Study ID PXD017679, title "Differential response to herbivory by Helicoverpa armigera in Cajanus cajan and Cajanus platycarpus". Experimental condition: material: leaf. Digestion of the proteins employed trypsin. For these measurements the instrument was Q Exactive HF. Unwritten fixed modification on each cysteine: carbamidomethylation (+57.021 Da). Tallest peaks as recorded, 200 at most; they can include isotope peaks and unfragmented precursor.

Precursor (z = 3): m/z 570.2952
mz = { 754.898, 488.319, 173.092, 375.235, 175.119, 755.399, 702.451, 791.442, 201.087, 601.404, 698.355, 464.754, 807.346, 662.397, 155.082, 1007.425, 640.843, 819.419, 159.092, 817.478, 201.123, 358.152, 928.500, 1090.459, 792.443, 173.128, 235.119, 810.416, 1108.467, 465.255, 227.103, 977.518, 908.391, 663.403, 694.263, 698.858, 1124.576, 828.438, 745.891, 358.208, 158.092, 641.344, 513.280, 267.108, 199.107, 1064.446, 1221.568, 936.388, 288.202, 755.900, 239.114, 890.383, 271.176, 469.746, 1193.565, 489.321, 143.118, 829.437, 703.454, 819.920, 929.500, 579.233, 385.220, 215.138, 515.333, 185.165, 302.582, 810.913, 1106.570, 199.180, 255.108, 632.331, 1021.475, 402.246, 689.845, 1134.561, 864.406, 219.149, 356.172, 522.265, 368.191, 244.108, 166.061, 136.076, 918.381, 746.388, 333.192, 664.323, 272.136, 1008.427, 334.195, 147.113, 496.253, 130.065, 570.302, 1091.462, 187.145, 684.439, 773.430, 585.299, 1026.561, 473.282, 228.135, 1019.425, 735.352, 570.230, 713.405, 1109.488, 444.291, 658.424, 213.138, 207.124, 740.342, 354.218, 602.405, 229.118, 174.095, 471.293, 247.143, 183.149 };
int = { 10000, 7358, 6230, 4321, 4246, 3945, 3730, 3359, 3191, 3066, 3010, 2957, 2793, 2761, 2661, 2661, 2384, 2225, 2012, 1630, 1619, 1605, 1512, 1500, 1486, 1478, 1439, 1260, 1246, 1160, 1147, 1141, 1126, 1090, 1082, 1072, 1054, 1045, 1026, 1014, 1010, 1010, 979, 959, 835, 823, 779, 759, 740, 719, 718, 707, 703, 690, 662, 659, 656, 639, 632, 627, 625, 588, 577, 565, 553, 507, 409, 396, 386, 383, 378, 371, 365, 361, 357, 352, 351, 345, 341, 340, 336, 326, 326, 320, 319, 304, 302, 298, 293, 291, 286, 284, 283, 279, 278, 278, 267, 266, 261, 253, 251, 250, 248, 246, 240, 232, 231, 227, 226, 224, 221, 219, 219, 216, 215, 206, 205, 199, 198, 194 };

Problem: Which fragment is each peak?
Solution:
| m/z | ion |
|---|---|
| 754.898 | y12 2+ |
| 488.319 | y4 |
| 173.092 | a2 |
| 375.235 | y3 |
| 175.119 | y1 |
| 755.399 | y12 2+ iso1 |
| 702.451 | y6 |
| 201.087 | b2 |
| 601.404 | y5 |
| 698.355 | y11 2+ |
| 1007.425 | b8 |
| 640.843 | y10 2+ |
| 819.419 | y13 2+ |
| 817.478 | y7 |
| 201.123 | internal-IS |
| 1090.459 | b9-H2O |
| 173.128 | internal-IS-CO |
| 810.416 | y13-H2O 2+ |
| 1108.467 | b9 |
| 977.518 | y8 |
| 698.858 | y11 2+ iso1 |
| 1124.576 | y9 |
| 745.891 | y12-H2O 2+ |
| 358.208 | y3-NH3 |
| 158.092 | y1-NH3 |
| 641.344 | y10 2+ iso1 |
| 1221.568 | b10 |
| 288.202 | y2 |
| 755.900 | y12 2+ iso2 |
| 271.176 | y2-NH3 |
| 1193.565 | a10 |
| 489.321 | y4 iso1 |
| 703.454 | y6 iso1 |
| 819.920 | y13 2+ iso1 |
| 579.233 | internal-DRFC |
| 385.220 | internal-LDR |
| 215.138 | internal-TL |
| 810.913 | y13-H2O 2+ iso1 |
| 1106.570 | y9-H2O |
| 632.331 | y10-NH3 2+ |
| 689.845 | y11-NH3 2+ |
| 746.388 | y12-H2O 2+ iso1 |
| 272.136 | internal-DR |
| 1008.427 | b8 iso1 |
| 1091.462 | b9-H2O iso1 |
| 187.145 | internal-TL-CO |
| 684.439 | y6-H2O |
| 585.299 | b5 |
| 602.405 | y5 iso1 |
| 229.118 | internal-LD |
| 174.095 | a2 iso1 |
| 471.293 | y4-NH3 |

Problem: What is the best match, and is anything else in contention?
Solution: AELDRFCDTLISIR
Est. probability: 0.99